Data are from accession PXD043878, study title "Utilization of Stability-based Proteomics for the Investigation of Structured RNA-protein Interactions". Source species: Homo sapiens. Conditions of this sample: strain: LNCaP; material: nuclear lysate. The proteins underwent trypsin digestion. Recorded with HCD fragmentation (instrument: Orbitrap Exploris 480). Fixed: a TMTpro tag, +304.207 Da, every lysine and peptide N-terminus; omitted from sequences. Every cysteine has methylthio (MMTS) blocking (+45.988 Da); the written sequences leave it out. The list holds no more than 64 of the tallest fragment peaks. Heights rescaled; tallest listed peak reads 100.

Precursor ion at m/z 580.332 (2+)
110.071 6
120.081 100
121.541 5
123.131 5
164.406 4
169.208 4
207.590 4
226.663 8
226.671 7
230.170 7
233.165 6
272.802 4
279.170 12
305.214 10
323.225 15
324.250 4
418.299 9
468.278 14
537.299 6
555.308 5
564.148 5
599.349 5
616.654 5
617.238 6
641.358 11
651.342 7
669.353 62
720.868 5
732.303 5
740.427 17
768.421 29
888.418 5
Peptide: YSNVIFL (confidence 95%)
Formula: C50[13C]7H87N9[15N]2O14
Share of listed intensity explained: 68%
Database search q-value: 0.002
Neutral mass: 1158.649 Da
Order taken from the database: F6-L7
Assigned peaks:
- 120.081: imm(F)
- 279.170: y(2)
- 305.214: whole tag
- 468.278: b(1)
- 537.299: b(2)-H2O
- 555.308: b(2)
- 641.358: a(3)
- 651.342: b(3)-H2O
- 669.353: b(3)
- 740.427: a(4)
- 768.421: b(4)